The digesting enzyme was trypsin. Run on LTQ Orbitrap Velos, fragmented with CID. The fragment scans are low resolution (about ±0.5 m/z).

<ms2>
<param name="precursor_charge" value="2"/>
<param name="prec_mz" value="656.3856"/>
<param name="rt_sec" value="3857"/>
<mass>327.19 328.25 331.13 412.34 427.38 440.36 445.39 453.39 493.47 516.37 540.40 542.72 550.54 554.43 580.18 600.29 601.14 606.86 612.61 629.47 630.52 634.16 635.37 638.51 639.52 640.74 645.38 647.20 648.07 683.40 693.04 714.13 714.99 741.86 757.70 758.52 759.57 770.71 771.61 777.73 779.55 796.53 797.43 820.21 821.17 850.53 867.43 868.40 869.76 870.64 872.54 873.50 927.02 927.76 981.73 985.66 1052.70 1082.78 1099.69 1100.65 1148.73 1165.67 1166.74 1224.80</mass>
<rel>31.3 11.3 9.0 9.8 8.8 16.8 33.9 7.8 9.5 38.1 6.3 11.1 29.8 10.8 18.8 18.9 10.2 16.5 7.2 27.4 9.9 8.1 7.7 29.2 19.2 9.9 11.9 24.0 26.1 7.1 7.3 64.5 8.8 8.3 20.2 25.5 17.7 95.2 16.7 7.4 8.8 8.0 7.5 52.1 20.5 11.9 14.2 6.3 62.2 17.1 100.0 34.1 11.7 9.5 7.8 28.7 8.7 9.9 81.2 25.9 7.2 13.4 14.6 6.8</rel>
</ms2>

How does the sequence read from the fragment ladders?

The precursor at m/z 656.3856, charge 2+, has a neutral mass of 1310.757 Da.

y series (read from the C-terminus; start 19.018, water plus a proton):
y(n) 445.39: +426.37 = an open gap
y(n) 516.37: +70.98 = A
y(n) 629.47: +113.10 = L/I
y(n) 758.52: +129.05 = E
y(n) 872.54: +114.02 = N
y(n) 985.66: +113.12 = L/I
y(n) 1099.69: +114.03 = N
From the end of the y ladder to the whole peptide (MH+): 212.07 = tentatively D + P, or L/I + V, order unknown

Take a proton (1.007) as the start and read the b series from the N-terminus:
b(n) 327.19: +326.18 = tentatively Y + Y
b(n) 440.36: +113.17 = L/I
b(n) 554.43: +114.07 = N
b(n) 683.40: +128.97 = E
b(n) 796.53: +113.13 = L/I
b(n) 867.43: +70.90 = A
b(n) 981.73: +114.30 = N
b(n) 1052.70: +70.97 = A
b(n) 1165.67: +112.97 = L/I
Remaining mass between the last b ion and MH+ - H2O: 128.08 = K/Q

That gives (212.07 Da)NLNELANAL(K/Q); these steps do not settle the rest. L = Leu or Ile.

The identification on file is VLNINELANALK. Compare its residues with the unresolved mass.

212.07: VL, 212.152 by calculation
Whole peptide: calculated 1310.756 Da, measured 1310.757.

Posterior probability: 99%
Fragment annotation: {"y8": 872.54, "y10": 1099.69, "y5": 516.37, "y8 iso1": 873.50, "y4": 445.39, "b3": 327.19, "y10++": 550.54, "y9": 985.66, "y6": 629.47, "y10 iso1": 1100.65, "y7": 758.52, "b4": 440.36, "b8": 867.43, "b11": 1165.67, "b8-NH3": 850.53, "b5": 554.43, "y6 iso1": 630.52, "a4": 412.34, "y9++": 493.47, "y4-H2O": 427.38, "b7-NH3": 779.55, "b10": 1052.70, "b7": 796.53, "b9": 981.73, "b11-NH3": 1148.73, "b6": 683.40, "b8 iso1": 868.40}